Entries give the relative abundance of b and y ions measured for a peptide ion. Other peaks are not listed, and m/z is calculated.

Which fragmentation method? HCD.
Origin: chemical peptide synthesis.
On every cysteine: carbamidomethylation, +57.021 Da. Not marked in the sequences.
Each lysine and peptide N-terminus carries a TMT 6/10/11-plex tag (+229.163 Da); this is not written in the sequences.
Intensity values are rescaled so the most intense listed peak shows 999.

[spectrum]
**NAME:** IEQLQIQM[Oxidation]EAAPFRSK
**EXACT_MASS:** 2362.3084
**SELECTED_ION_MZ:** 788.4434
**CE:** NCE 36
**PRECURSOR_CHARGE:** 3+
ProductMz  rel. int.  annotation
310.2081  30  y3^2
343.2543  649  b1
376.2757  220  y1
383.7423  10  y4^2
432.2687  250  y5^2
463.3078  320  y2
467.7872  110  y6^2
472.2969  639  b2
503.3058  679  y7^2
567.8271  140  y8^2
600.3555  769  b3
619.4089  30  y3
641.3448  20  y9^2
713.4395  549  b4
825.9454  30  y12^2
841.4981  999  b5
863.5300  380  y5
934.5671  150  y6
946.5167  20  y14^2
954.5822  470  b6
1005.6043  200  y7
1011.0380  30  y15^2
1082.6407  200  b7
1134.6469  150  y8
1281.6823  30  y9
1358.7188  20  b9
1409.7408  20  y10
1429.7559  30  b10
1988.0472  50  b15

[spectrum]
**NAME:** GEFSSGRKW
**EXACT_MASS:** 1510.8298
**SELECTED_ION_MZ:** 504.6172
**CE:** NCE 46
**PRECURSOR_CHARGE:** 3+
ProductMz  rel. int.  annotation
205.0972  30  y1
287.1917  190  b1
388.2425  350  y4^2
416.2343  999  b2
431.7585  20  y5^2
475.2745  30  y6^2
475.7483  60  b7^2
548.8087  120  y7^2
562.3550  250  y2
563.3027  380  b3
650.3347  240  b4
737.3668  100  b5
794.3882  150  b6
950.4893  110  b7

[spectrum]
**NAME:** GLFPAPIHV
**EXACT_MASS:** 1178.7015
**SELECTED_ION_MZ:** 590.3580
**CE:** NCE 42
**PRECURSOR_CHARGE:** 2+
ProductMz  rel. int.  annotation
255.1452  649  y2
287.1917  130  b1
368.2292  10  y3
400.2757  430  b2
465.2820  30  y4
547.3442  999  b3
644.3969  100  b4
715.4340  709  b5
812.4868  40  b6
925.5709  60  b7